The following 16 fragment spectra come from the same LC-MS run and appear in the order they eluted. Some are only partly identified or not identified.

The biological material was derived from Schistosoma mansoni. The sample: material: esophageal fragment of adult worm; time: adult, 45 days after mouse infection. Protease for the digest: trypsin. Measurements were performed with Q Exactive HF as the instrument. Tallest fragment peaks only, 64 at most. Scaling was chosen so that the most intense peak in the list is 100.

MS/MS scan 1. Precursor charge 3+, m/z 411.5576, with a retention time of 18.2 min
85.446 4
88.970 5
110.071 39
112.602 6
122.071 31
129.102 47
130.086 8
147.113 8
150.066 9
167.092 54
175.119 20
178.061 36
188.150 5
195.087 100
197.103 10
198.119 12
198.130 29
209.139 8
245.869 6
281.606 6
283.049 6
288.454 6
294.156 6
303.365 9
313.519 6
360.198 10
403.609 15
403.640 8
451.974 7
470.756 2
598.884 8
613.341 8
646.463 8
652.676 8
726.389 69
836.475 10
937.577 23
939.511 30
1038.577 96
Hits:
  GHVGRP[Oxidation]GPVGQR	0.75
  another sequence or form	0.25
Neutral mass: 1231.651 Da
Fragment ions: immonium H 110.071, a2 167.092, y1 175.119, b2 195.087, b3 294.156, y3 360.198, y6 613.341, y7 726.389, y9 939.511, y10 1038.577

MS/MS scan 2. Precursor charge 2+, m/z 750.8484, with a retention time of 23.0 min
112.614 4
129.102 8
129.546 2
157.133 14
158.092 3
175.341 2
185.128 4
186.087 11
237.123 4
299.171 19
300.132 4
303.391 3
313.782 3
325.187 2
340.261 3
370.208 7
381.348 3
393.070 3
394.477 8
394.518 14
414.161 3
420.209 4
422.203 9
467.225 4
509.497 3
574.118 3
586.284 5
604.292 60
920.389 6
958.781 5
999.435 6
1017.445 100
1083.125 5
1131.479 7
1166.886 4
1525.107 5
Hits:
  ALNANPSNDPSSGEK	0.99
Modified residues: none | Elemental formula: C60H97N19O26 | Calculated monoisotopic mass: 1499.6852 Da | Neutral mass: 1499.682 Da | Order not shown by the fragments: A1-L2, S7-D9, P10-S11, S12-K15
Fragment ions: y1-H2O 129.102, a2 157.133, NA-CO internal 158.092, b2 185.128, NA internal 186.087, b3 299.171, NAN internal 300.132, b4 370.208, PSND internal 414.161, y4 420.209, b5-NH3 467.225, y6-H2O 586.284, y6 604.292, y9 920.389, y10-H2O 999.435, y10 1017.445, y11 1131.479

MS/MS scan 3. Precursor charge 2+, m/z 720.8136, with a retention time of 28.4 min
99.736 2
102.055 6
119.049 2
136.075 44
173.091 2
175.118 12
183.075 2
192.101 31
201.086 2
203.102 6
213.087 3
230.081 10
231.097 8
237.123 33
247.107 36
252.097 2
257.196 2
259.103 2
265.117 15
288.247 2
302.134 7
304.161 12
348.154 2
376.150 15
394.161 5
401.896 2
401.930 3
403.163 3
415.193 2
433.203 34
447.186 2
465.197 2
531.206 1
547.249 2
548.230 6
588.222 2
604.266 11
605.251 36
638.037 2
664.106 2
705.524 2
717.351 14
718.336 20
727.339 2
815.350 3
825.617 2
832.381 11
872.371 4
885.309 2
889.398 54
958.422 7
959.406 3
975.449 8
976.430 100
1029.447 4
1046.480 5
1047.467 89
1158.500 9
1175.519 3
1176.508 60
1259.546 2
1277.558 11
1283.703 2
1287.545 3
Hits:
  YTEASGNLGN[Deamidated]EER	0.99
Modified residues: deamidation on N10 | Elemental formula: C58H89N17O26 | Calculated monoisotopic mass: 1439.6165 Da | Neutral mass: 1439.613 Da | Order not shown by the fragments: none
Fragment ions: immonium E 102.055, immonium Y 136.075, EA-CO internal 173.091, y1 175.118, EA-H2O internal 183.075, EA internal 201.086, TE-CO internal 203.102, TE-H2O internal 213.087, TE internal 231.097, a2 237.123, b2-H2O 247.107, SGN internal 259.103, b2 265.117, TEA internal 302.134, y2 304.161, b3-H2O 376.150, b3 394.161, y3-H2O 415.193, y3 433.203, b4-H2O 447.186, b4 465.197, y4-NH3 531.206, y4 548.230, y5-NH3 588.222, y5 605.251, y6 718.336, y7-NH3 815.350, y7 832.381, y8-NH3 872.371, y8 889.398, y9-H2O 958.422, y9-NH3 959.406, y9 976.430, y10 1047.467, y11-H2O 1158.500, y11 1176.508, y12-H2O 1259.546, y12 1277.558

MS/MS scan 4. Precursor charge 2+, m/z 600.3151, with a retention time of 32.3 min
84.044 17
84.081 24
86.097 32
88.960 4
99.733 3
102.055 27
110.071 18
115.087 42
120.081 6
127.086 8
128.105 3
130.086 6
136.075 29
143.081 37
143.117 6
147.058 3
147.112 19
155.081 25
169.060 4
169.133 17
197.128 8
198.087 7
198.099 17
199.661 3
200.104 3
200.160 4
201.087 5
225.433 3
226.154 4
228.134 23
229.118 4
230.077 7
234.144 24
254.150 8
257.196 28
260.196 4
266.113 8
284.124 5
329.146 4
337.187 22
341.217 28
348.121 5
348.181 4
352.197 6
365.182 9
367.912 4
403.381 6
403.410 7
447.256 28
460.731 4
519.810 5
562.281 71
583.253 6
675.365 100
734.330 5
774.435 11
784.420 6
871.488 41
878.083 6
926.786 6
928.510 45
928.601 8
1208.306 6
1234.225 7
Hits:
  AAEGPVLN[Deamidated]NVSK	0.98
Modified residues: deamidation on N8 | Elemental formula: C51H86N14O19 | Calculated monoisotopic mass: 1198.6194 Da | Neutral mass: 1198.616 Da | Order not shown by the fragments: N9-V10
Fragment ions: immonium E-H2O 84.044, immonium K-NH3 84.081, immonium L/I 86.097, immonium E 102.055, a2 115.087, GP-CO internal 127.086, y1-NH3 130.086, b2 143.081, y1 147.112, GP internal 155.081, PV-CO internal 169.133, PV internal 197.128, AE internal 201.087, LN[Deamidated] internal 229.118, N[Deamidated]N internal 230.077, y2 234.144, GPV internal 254.150, EGP-H2O internal 266.113, EGP internal 284.124, b4 329.146, y4 447.256, y5 562.281, y6 675.365, y7 774.435, y8 871.488, y9 928.510

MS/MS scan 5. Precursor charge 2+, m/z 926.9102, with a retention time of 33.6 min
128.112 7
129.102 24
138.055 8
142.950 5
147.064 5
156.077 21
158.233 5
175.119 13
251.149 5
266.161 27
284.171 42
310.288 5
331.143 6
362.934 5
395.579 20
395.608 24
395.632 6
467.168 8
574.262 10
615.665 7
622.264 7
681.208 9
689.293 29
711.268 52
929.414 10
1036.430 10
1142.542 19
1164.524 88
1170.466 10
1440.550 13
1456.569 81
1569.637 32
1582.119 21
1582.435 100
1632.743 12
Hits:
  IGC[Carbamidomethyl]KDDPENFEEIHK with a sodium ion in place of a proton (+21.982 Da) (unlocalised)	0.40
  another sequence or form	0.60
Neutral mass: 1851.806 Da
Fragment ions: y1-H2O 129.102, y2-H2O 266.161, y2 284.171, b3 331.143, b5 574.262, b6 689.293, y9 1164.524, b12 1456.569, b13 1569.637

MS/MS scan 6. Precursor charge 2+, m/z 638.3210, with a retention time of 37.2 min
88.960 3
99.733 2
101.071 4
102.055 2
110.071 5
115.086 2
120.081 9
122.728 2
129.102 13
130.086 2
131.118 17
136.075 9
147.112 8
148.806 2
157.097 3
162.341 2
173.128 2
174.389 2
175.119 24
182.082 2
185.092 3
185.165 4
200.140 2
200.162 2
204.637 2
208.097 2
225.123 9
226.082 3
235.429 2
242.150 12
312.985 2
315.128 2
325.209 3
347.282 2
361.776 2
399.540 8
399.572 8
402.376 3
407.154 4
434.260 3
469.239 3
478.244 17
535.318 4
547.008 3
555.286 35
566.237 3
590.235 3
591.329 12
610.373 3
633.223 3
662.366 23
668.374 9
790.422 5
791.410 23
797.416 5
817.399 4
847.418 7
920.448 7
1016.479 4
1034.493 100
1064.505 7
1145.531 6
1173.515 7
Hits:
  LQNEQ[Deamidated]AIATMR	0.95
Modified residues: deamidation on Q5 | Elemental formula: C52H90N16O19S | Calculated monoisotopic mass: 1274.6289 Da | Neutral mass: 1274.627 Da | Order not shown by the fragments: L1-Q2, A8-M10
Fragment ions: immonium Q 101.071, immonium E 102.055, y1 175.119, b2-NH3 225.123, b2 242.150, y4 478.244, y5 591.329, y6 662.366, y7 791.410, y8 920.448, y9-H2O 1016.479, y9 1034.493, y10-NH3 1145.531

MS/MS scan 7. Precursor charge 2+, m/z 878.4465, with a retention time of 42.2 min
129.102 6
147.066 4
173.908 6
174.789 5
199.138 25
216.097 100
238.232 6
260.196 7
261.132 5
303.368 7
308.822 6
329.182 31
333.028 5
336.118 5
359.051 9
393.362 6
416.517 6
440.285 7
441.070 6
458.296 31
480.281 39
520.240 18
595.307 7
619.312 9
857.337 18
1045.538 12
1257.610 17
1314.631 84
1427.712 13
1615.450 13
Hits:
  SQIIGPN[Deamidated]GETYHPTLK	0.85
  another sequence or form	0.15
Modified residues: deamidation on N7 | Elemental formula: C78H122N20O26 | Calculated monoisotopic mass: 1754.8839 Da | Neutral mass: 1754.878 Da | Order not shown by the fragments: S1-Q2, P6-N7, G8-H12, P13-T14, L15-K16
Fragment ions: y1-H2O 129.102, b2 216.097, y2 260.196, b3 329.182, y4-H2O 440.285, y4 458.296, y9 1045.538, y11 1257.610, y12 1314.631, y13 1427.712

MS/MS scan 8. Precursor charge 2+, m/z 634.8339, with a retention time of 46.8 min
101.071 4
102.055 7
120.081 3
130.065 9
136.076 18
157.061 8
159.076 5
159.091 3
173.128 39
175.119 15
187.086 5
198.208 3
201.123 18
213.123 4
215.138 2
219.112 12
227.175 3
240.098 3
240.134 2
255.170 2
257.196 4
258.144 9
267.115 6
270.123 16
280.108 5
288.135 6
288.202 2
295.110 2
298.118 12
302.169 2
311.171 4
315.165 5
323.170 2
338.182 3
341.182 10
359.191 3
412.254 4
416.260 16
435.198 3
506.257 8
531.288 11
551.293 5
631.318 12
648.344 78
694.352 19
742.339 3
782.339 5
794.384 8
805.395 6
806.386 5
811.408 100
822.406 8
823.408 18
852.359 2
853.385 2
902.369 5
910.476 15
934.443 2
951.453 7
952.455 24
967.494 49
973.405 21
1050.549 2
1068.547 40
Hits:
  SLTGVYPVNYR	0.99
Modified residues: none | Elemental formula: C58H89N15O17 | Calculated monoisotopic mass: 1267.6561 Da | Neutral mass: 1267.653 Da | Order not shown by the fragments: S1-L2, V8-N9
Fragment ions: immonium Y 136.076, TG internal 159.076, a2 173.128, y1 175.119, b2 201.123, LT internal 215.138, TGV-H2O internal 240.134, TGV internal 258.144, b3 302.169, PVN internal 311.171, y2 338.182, b4-H2O 341.182, b4 359.191, y3-NH3 435.198, y4 551.293, y5-NH3 631.318, y5 648.344, y6-NH3 794.384, y6 811.408, y7 910.476, y8 967.494, y9 1068.547

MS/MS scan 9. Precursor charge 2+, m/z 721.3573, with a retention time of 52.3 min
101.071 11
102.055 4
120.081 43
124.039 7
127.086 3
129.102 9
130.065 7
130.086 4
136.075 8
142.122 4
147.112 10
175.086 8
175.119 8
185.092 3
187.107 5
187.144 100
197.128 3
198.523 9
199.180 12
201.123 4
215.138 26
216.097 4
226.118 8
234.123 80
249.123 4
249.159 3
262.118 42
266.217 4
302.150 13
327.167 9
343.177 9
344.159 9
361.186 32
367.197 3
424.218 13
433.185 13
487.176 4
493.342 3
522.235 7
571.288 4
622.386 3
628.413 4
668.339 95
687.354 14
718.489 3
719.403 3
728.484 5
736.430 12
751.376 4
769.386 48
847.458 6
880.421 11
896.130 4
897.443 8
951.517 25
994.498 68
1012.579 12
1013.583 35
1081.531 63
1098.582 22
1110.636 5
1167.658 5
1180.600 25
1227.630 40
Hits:
  NFVSPQTPFGGYK	0.99
Modified residues: none | Elemental formula: C68H96N16O19 | Calculated monoisotopic mass: 1440.7038 Da | Neutral mass: 1440.700 Da | Order not shown by the fragments: N1-F2, G11-Y12
Fragment ions: immonium Q 101.071, immonium F 120.081, y1-H2O 129.102, y1-NH3 130.086, immonium Y 136.075, y1 147.112, SP internal 185.092, VS internal 187.107, PQ internal 226.118, a2 234.123, b2 262.118, PFG internal 302.150, PQT internal 327.167, b3-H2O 343.177, b3-NH3 344.159, b3 361.186, y3 367.197, y4 424.218, PFGGY internal 522.235, y5 571.288, y6 668.339, y7-H2O 751.376, y7 769.386, y8-NH3 880.421, y8 897.443, y9 994.498, y10 1081.531, y11 1180.600

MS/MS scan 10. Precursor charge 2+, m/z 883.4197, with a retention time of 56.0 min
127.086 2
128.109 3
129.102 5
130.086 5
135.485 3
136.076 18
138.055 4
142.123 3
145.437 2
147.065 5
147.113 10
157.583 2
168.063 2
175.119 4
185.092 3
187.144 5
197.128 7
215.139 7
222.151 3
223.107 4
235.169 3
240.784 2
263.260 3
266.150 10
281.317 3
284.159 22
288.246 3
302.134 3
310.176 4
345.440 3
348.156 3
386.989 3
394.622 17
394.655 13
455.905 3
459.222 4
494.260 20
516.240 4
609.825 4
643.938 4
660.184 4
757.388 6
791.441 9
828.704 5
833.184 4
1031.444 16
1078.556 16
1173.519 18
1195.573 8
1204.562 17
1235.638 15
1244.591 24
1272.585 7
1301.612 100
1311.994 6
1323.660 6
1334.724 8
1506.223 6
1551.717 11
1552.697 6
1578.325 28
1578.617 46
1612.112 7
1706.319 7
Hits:
  LTSYPGFQDQLPSYK with a sodium ion in place of a proton (+21.982 Da); the site is not settled	0.90
Neutral mass: 1764.825 Da
Fragment ions: y1-H2O 129.102, y1-NH3 130.086, immonium Y 136.076, y1 147.113, PS internal 185.092, a2 187.144, b2-H2O 197.128, b2 215.139, b3-H2O 284.159, y2 310.176, SYP internal 348.156, y4 494.260, b9 1031.444, y10 1204.562, a11 1244.591, b11 1272.585, y11 1301.612, y13 1551.717

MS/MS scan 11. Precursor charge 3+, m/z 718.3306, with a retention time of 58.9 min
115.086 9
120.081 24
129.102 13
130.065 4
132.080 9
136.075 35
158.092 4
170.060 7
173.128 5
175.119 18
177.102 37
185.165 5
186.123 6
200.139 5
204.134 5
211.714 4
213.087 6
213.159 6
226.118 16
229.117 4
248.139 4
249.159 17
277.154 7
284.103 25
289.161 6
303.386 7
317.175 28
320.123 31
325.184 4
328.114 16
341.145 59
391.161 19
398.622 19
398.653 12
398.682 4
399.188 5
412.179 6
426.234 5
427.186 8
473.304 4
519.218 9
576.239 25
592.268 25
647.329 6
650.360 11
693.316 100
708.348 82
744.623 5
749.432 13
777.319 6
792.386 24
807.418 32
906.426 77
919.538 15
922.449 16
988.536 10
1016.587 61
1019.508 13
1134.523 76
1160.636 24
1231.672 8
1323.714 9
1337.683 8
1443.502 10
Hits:
  [Carbamidomethyl]-FDAQGFAPQDINVTSSENR	0.70
  another sequence or form	0.30
Neutral mass: 2151.970 Da
Fragment ions: immonium F 120.081, y1-NH3 158.092, y1 175.119, a1 177.102, PQ internal 226.118, DI internal 229.117, y2 289.161, b2 320.123, PQD internal 341.145, b3 391.161, APQD internal 412.179, b4 519.218, b5 576.239, y5 592.268, y6 693.316, b7-NH3 777.319, y7 792.386, y8 906.426, y9 1019.508

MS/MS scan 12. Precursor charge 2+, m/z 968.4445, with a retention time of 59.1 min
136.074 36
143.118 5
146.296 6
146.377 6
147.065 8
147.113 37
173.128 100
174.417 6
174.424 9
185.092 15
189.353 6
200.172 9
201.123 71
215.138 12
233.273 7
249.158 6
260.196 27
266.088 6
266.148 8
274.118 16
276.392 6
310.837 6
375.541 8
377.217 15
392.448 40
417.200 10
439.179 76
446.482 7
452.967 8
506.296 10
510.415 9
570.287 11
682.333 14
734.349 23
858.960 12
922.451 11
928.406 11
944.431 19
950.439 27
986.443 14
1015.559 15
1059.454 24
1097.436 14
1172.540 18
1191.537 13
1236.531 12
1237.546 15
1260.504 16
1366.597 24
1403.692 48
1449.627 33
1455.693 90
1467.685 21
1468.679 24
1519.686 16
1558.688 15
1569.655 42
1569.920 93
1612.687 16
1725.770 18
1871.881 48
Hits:
  SLTDPSVLDTGEEM[Oxidation]YIK, carrying a sodium ion in place of a proton (+21.982 Da) at an undetermined site	0.90
Neutral mass: 1934.874 Da
Fragment ions: immonium Y 136.074, y1 147.113, a2 173.128, b2 201.123, y2 260.196, b4 417.200, y4-CH4SO 506.296, y4 570.287, b7-H2O 682.333, y8-CH4SO 922.451, b9 950.439, y8 986.443, y9-CH4SO 1059.454, y10-CH4SO 1172.540, y10 1236.531, b12 1237.546, b13 1366.597, b14-CH4SO 1449.627, y13-CH4SO 1455.693, y13 1519.686, b15-CH4SO 1612.687, b16-CH4SO 1725.770

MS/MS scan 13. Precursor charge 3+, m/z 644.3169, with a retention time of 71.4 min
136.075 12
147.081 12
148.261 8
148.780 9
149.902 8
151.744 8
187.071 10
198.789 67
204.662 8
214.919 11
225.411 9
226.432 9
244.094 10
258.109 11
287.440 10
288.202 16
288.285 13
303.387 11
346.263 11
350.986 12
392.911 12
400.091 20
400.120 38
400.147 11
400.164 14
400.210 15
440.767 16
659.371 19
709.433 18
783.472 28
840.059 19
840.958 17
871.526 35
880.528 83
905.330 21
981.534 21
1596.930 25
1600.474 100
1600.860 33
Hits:
  ADAADPEM[Oxidation]LELVELEIR selected as M+1	0.50
  ADAADP[Oxidation]EMLELVELEIR selected as M+1	0.15
  another sequence or form	0.35
Same sequence; the site is what is uncertain.
Neutral mass: 1929.929 Da (M+1 peak)
Fragment ions (first sequence): b2 187.071, b3 258.109, y2 288.202, y5 659.371, y7 871.526

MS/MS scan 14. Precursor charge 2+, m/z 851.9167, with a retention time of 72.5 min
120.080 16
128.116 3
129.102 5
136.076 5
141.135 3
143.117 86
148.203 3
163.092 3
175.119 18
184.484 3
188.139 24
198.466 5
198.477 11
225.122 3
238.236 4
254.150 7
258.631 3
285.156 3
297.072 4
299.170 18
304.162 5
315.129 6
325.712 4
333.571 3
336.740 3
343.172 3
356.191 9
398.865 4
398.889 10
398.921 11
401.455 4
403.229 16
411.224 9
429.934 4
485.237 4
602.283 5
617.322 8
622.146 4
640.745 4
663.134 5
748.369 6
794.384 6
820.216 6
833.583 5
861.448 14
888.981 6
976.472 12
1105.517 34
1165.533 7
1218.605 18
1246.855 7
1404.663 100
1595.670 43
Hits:
  [Carbamidomethyl]-LQGELEDLMVDVER	0.70
  another sequence or form	0.30
Neutral mass: 1701.819 Da
Fragment ions: a1 143.117, y1 175.119, b2 299.170, y2 304.162, QGE internal 315.129, b3 356.191, y3 403.229, b4 485.237, y5 617.322, y6 748.369, y7 861.448, y8 976.472, y9 1105.517, y10 1218.605, y12 1404.663

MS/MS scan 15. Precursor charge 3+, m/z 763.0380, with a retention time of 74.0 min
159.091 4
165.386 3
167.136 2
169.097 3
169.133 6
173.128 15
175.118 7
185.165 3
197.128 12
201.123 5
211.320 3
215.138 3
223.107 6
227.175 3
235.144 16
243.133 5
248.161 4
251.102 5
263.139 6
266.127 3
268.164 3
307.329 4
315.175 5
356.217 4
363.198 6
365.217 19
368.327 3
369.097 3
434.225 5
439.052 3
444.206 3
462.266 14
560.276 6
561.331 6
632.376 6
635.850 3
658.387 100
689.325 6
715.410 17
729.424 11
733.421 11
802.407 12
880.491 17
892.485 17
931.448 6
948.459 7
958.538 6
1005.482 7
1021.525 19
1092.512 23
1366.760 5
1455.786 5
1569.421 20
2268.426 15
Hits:
  YVLN[Deamidated]GTWDDSLEYAPVVSTR selected as M+1	0.75
  YVLNGTWDDSLEYAPVVSTR selected as M+2	0.15
The 1 Da shift has two readings: isotope or deamidation.
Neutral mass: 2286.092 Da (M+1 peak)
Fragment ions (first sequence): immonium W 159.091, AP internal 169.097, PV-CO internal 169.133, SL-CO internal 173.128, y1 175.118, PV internal 197.128, SL internal 201.123, LE-CO internal 215.138, a2 235.144, LE internal 243.133, b2 263.139, APV internal 268.164, y3 363.198, y7²⁺ 365.217, y4 462.266, y5 561.331, y6 658.387, y7 729.424, y8 892.485, y9 1021.525

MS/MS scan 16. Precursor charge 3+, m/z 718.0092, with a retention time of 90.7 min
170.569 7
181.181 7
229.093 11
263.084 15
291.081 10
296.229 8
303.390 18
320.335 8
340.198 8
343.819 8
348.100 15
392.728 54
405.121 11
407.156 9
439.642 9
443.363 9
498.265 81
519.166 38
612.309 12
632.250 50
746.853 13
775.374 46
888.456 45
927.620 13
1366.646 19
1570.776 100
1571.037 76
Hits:
  C[Pyro-carbamidomethyl]FGGNIIYDQLLYNPPER	0.75
  another sequence or form	0.25
Neutral mass: 2151.006 Da
Fragment ions: GGN internal 229.093, a2 263.084, b2 291.081, b3 348.100, b4 405.121, YDQ internal 407.156, y4 498.265, b5 519.166, y5 612.309, b6 632.250, y6 775.374, y7 888.456